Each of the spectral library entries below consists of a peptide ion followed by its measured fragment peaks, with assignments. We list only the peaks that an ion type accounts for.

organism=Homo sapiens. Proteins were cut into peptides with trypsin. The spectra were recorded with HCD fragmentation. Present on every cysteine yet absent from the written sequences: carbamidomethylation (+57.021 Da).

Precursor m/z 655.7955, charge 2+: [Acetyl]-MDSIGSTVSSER
	146.063, 5 = a1
	174.058, 15 = b1
	175.072, 3 = int(SS)
	175.119, 4 = y1
	289.085, 17 = b2
	348.121, 10 = a3
	358.105, 51 = b3-H2O
	376.116, 16 = b3
	471.188, 22 = b4-H2O
	478.225, 12 = y4
	577.290, 9 = y5
	678.342, 9 = y6
	765.369, 20 = y7
	804.382, 6 = y8-H2O
	822.391, 100 = y8
	935.468, 14 = y9
	1137.526, 3 = y11
Assignment confidence: 99%

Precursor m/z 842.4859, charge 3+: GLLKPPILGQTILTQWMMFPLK
	101.071, 12 = Imm-Q
	120.081, 48 = Imm-F
	129.102, 100 = y1-H2O
	130.086, 19 = y1-NH3
	143.118, 9 = a2
	147.112, 32 = y1
	159.091, 23 = Imm-W
	171.113, 11 = b2
	183.149, 8 = int(PI-CO)
	211.142, 8 = int(PI)
	212.103, 7 = int(QT-H2O)
	215.139, 6 = int(TI)
	230.113, 9 = int(QT)
	242.185, 12 = y2-H2O
	245.127, 9 = int(FP)
	260.197, 6 = y2
	284.198, 10 = b3
	357.249, 95 = y3
	504.319, 40 = y4
	550.845, 7 = b11-H2O^2+
	635.354, 10 = y5
	719.481, 12 = b7
	766.400, 9 = y6
	832.565, 30 = b8
	952.479, 17 = y7
	1017.641, 9 = b10
	1100.676, 10 = b11-H2O
	1181.574, 31 = y9
	1294.658, 24 = y10
	1295.661, 26 = y10 M+1
Assignment confidence: 99%

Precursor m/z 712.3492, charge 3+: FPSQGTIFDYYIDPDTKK
	101.071, 6 = Imm-Q
	120.081, 44 = Imm-F
	129.102, 23 = y1-H2O
	130.086, 7 = y1-NH3
	136.076, 100 = Imm-Y
	147.113, 14 = y1
	197.128, 3 = int(TI-H2O)
	201.123, 7 = int(ID-CO)
	213.087, 6 = int(DP)
	215.139, 6 = int(TI)
	216.097, 3 = int(SQ)
	217.134, 5 = a2
	229.117, 4 = int(ID)
	245.130, 3 = b2
	263.103, 8 = int(FD)
	275.206, 3 = y2
	294.670, 5 = y5^2+
	313.152, 3 = int(PSQ)
	376.255, 10 = y3
	442.226, 6 = int(PDTK)
	570.328, 5 = y5-H2O
	588.335, 57 = y5
	600.279, 4 = b6-H2O
	618.286, 4 = b6
	703.364, 23 = y6
	714.351, 3 = b7-NH3
	731.372, 10 = b7
	816.446, 20 = y7
	893.445, 3 = y15-H2O^2+
	979.510, 14 = y8
	993.468, 22 = b9
	1142.574, 4 = y9
	1156.535, 4 = b10
	1257.593, 6 = y10
Assignment confidence: 99%

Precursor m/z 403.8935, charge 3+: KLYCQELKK
	129.102, 100 = y1-H2O
	130.086, 16 = y1-NH3
	133.043, 14 = Imm-C(cam)
	136.076, 58 = Imm-Y
	147.113, 15 = y1
	225.159, 12 = b2-NH3
	242.186, 12 = b2
	257.197, 4 = y2-H2O
	275.207, 12 = y2
	387.239, 5 = b3-H2O
	388.222, 7 = b3-NH3
	388.291, 9 = y3
	418.139, 8 = int(CQE)
	484.746, 4 = y7^2+
	499.323, 6 = y4-H2O
	517.335, 5 = y4
	548.252, 4 = b4-NH3
	565.279, 5 = b4
	628.365, 9 = y5-NH3
	645.392, 5 = y5
	788.399, 5 = y6-NH3
	805.424, 13 = y6
	968.485, 4 = y7
Assignment confidence: 99%

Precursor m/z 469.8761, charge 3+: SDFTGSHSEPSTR
	102.055, 6 = Imm-E
	110.072, 84 = Imm-H
	112.087, 5 = Imm-R-NH3
	120.081, 100 = Imm-F
	158.092, 5 = y1-NH3
	175.071, 32 = a2
	175.119, 31 = y1
	203.066, 31 = b2
	221.128, 10 = int(FT-CO)
	225.099, 10 = int(SH)
	249.124, 6 = int(FT)
	383.167, 6 = int(TGSH)
	398.188, 10 = y7-H2O^2+
	407.196, 30 = y7^2+
	441.705, 6 = y8-H2O^2+
	443.224, 6 = y4-NH3
	450.712, 8 = y8^2+
	460.251, 55 = y4
	479.223, 26 = y9^2+
	520.744, 17 = y10-H2O^2+
	529.746, 36 = y10^2+
	589.295, 16 = y5
	594.273, 16 = y11-H2O^2+
	617.257, 7 = b12^2+
	660.790, 6 = y12^2+
	676.325, 55 = y6
	813.387, 14 = y7
	957.439, 11 = y9
Assignment confidence: 99%